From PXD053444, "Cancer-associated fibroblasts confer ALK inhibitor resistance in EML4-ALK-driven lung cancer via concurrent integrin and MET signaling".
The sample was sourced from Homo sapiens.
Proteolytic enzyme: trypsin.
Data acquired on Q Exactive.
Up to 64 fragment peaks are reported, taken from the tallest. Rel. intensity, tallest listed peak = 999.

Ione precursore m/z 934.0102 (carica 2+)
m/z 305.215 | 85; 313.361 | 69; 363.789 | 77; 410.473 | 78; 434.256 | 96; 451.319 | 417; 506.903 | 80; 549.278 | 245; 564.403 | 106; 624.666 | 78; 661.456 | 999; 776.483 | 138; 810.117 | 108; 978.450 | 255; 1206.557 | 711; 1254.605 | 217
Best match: [+304.2071]-EDWNEIDPIK[+304.2071]
Probability correct: 99%
Could also be: nothing close
Calculated mass: 1866.0020 Da | Share of listed intensity explained: 81% | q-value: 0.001
What each peak is:
* 451.319 = y(1)
* 564.403 = y(2)
* 661.456 = y(3)
* 776.483 = y(4)
* 434.256 = b(1)
* 549.278 = b(2)
* 978.450 = b(5)
* 1206.557 = b(7)
* 305.215 = tag ion